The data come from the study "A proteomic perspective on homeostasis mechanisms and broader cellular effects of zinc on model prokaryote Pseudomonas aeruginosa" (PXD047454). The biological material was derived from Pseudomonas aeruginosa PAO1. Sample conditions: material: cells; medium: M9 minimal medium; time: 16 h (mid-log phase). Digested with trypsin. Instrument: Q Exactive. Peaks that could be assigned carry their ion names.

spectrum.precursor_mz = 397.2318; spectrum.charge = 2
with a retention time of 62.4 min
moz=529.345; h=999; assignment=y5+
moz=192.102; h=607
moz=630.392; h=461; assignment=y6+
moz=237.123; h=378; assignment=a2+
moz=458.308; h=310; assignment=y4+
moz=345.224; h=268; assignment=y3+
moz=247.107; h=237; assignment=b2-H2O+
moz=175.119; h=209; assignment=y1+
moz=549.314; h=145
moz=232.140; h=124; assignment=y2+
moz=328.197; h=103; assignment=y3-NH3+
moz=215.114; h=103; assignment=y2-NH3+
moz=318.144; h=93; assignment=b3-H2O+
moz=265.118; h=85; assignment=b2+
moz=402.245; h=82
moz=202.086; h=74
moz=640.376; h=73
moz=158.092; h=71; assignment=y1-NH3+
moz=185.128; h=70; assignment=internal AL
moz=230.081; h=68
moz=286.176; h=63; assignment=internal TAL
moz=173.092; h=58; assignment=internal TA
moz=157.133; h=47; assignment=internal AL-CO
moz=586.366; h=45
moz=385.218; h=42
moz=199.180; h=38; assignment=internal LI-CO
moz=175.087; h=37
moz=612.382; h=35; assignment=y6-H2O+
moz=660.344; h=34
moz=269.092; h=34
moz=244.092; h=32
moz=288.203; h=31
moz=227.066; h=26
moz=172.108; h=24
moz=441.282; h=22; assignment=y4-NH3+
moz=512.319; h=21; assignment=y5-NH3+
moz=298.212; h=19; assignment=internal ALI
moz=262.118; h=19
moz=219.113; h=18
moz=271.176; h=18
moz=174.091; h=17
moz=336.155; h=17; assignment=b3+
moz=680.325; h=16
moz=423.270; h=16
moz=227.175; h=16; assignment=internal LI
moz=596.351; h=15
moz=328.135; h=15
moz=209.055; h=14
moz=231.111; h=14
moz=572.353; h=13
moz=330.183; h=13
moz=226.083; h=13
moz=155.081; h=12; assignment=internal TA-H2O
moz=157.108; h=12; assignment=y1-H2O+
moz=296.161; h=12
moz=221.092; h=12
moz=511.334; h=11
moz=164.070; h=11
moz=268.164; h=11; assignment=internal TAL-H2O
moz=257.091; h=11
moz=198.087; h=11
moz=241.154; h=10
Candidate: YTALIGR
Conf.: very strong
Modified residues: none | Elemental formula: C36H60N10O10 | Error: -0.4 ppm | Backbone bonds with an ion: 6 of 6 | Residues whose order the peaks leave open: none